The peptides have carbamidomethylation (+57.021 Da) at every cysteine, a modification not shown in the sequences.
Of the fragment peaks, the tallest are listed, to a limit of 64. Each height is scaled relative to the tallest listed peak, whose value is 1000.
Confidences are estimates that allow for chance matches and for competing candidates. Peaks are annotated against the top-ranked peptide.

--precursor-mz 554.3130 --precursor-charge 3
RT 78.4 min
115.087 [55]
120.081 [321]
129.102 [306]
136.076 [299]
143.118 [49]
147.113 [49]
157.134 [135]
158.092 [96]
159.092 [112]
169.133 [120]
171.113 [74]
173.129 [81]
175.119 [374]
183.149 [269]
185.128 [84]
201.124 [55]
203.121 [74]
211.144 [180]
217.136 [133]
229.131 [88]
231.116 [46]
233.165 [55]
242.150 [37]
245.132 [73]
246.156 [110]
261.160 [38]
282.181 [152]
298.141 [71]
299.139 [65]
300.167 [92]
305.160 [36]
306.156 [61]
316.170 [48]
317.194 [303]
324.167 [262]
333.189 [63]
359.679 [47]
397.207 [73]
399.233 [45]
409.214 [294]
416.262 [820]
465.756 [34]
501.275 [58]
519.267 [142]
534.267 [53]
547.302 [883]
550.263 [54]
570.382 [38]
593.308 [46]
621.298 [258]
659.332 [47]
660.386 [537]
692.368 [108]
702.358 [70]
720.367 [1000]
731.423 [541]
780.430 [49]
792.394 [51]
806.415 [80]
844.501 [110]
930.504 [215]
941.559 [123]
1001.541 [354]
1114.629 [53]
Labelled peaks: 175.119 [y1 +R] | 246.156 [y2 +A] | 317.194 [y3 +A] | 416.262 [y4 +V] | 547.302 [y5 +M] | 660.386 [y6 +L] | 731.423 [y7 +A] | 844.501 [y8 +L] | 941.559 [y9 +P] | 324.167 [b3 +SVH] | 550.263 [b5 +PE] | 621.298 [b6 +A] | 720.367 [b7 +V] | 409.214 [b8++ +P] | 930.504 [b9 +L] | 465.756 [b9++] | 1001.541 [b10 +A] | 501.275 [b10++] | 1114.629 [b11 +L] | 158.092 [y1-NH3] | 229.131 [y2-NH3] | 300.167 [y3-NH3] | 399.233 [y4-NH3] | 306.156 [b3-H2O] | 702.358 [b7-H2O] | 593.308 [a6] | 692.368 [a7] | 143.118 [internal-AV-CO] | 157.134 [internal-LA-CO] | 171.113 [internal-AV] | 183.149 [internal-PL-CO] | 185.128 [internal-LA] | 203.121 [internal-MV-CO] | 211.144 [internal-PL] | 217.136 [internal-LM-CO] | 231.116 [internal-MV] | 242.150 [internal-VAA] | 245.132 [internal-LM] | 282.181 [internal-PLA] | 298.141 [internal-PEA] | 316.170 [internal-ALM] | 397.207 [internal-PEAV]
Proposed peptide: SVHPEAVPLALMVAAR [0.99]
Modifications: none
Precursor mass error: +2.5 ppm
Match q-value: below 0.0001
Protein: Aminopeptidase (MXAN_1197, Q1DD17)
Position in protein: 721-736
Species: Myxococcus xanthus
Order not fixed by the main ion series: S1-H3, P4-E5

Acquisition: Sample from Myxococcus xanthus DK 1622. Conditions of this sample: strain: DK1622 derivative. Peptides were generated by digestion with trypsin. Instrument = Q Exactive.